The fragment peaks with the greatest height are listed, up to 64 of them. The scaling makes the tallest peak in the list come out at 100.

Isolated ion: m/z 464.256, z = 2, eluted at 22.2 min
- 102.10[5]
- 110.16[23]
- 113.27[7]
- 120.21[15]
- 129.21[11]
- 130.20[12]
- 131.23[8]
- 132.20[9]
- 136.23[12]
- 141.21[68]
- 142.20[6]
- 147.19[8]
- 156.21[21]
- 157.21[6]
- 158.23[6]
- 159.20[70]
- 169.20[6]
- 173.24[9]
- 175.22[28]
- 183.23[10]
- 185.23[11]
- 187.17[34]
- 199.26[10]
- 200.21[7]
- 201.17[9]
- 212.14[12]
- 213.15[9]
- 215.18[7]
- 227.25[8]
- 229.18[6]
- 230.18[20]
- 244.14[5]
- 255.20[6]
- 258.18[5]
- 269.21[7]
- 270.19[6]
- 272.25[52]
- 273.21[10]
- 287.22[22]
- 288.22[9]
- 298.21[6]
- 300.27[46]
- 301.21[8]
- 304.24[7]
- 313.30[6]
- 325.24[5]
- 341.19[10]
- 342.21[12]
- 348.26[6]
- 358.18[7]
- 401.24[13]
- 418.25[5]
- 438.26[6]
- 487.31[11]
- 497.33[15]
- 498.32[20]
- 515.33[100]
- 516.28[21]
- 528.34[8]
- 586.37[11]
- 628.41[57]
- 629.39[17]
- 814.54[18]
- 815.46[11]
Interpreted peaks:
- 175.22: y1
- 304.24: y2
- 418.25: y3
- 515.33: y4
- 258.18: y4++
- 628.41: y5
- 814.54: y6
- 300.27: b2
- 158.23: y1-NH3
- 287.22: y2-NH3
- 401.24: y3-NH3
- 497.33: y4-H2O
- 498.32: y4-NH3
- 272.25: a2
- 159.20: Imm-W
- 516.28: y4 isotope
- 629.39: y5 isotope
- 815.46: y6 isotope
Putative peptide: IWIPNER
Assignment confidence: near certain, 99%
PTMs: none; Formula: C43H66N12O11; Explained intensity: 50%; Backbone bonds with an ion: 6 of 6; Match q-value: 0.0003; Protein match: Beta-1,3-glucan-binding protein 1 (LOC725832, A0A7M7LIF2); Position in protein: 50-56; Organism: Apis mellifera

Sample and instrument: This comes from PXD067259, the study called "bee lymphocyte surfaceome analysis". Taxonomy: Apis mellifera. Recorded for this sample: material: hemocytes; extract: cell-surface tryptic shaving peptides. The peptides result from digestion with trypsin. The measurements used Orbitrap Exploris 240 as the mass spectrometer and HCD for fragmentation. Fragments were measured at unit resolution, so match them within 0.5 m/z.